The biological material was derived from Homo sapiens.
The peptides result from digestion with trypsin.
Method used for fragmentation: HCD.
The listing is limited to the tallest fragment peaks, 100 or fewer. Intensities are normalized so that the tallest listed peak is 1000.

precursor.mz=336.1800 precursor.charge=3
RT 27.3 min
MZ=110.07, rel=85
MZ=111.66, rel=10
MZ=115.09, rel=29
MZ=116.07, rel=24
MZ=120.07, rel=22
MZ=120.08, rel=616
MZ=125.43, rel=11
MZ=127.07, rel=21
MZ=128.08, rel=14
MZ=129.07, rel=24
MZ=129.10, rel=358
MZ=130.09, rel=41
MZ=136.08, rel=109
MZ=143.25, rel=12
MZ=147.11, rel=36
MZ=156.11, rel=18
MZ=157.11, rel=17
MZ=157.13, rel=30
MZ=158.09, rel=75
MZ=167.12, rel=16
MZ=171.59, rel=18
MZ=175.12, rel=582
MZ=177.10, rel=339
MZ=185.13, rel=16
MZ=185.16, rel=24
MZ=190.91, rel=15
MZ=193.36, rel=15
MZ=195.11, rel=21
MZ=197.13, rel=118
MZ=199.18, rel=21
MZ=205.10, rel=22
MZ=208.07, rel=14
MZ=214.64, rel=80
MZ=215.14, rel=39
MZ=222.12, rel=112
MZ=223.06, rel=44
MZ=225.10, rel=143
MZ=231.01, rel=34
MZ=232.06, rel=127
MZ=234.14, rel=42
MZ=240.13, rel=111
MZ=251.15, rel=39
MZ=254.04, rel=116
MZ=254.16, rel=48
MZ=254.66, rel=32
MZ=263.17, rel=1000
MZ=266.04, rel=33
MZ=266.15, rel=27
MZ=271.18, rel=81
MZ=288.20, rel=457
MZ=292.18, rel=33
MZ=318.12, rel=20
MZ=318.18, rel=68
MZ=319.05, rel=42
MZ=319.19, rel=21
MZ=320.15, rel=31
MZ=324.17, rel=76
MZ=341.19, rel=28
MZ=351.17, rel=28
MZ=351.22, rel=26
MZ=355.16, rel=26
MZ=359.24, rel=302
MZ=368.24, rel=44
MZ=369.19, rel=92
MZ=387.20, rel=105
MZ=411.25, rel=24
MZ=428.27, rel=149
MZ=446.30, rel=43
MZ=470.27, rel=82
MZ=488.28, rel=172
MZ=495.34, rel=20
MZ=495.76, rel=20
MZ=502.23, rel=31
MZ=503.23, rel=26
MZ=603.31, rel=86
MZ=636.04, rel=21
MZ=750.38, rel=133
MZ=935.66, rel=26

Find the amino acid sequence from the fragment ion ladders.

The precursor m/z of 336.1800 at charge 3+ translates to a neutral mass of 1005.518 Da.

With water plus a proton (19.018) as the starting point, the y ladder from the C-terminus reads:
y1 175.12: +156.10 = R
y2 288.20: +113.08 = L/I
y3 359.24: +71.04 = A
y4 488.28: +129.04 = E
y5 603.31: +115.03 = D
y6 750.38: +147.07 = F
Between the last y ion and the whole peptide (MH+): 256.15 = a gap that could be K + Q

So far the sequence reads {256.15}FDEALR, with masses in place of the unread parts. L is written for L/I.

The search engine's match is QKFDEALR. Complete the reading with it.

QK weighs 256.154, for the gap of 256.15.
The whole peptide comes to 1005.524 Da, against 1005.518 measured.

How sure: 90%
Interpreted peaks: 120.08 -> b2-18^2+ | 157.11 -> y1-18 | 157.13 -> internal-AL-28 | 158.09 -> y1-17 | 175.12 -> y1 | 185.13 -> internal-AL | 240.13 -> b2-17 | 271.18 -> y2-17 | 288.20 -> y2 | 351.17 -> b6-18^2+ | 359.24 -> y3 | 387.20 -> b3-17 | 470.27 -> y4-18 | 488.28 -> y4 | 502.23 -> b4-17 | 603.31 -> y5 | 750.38 -> y6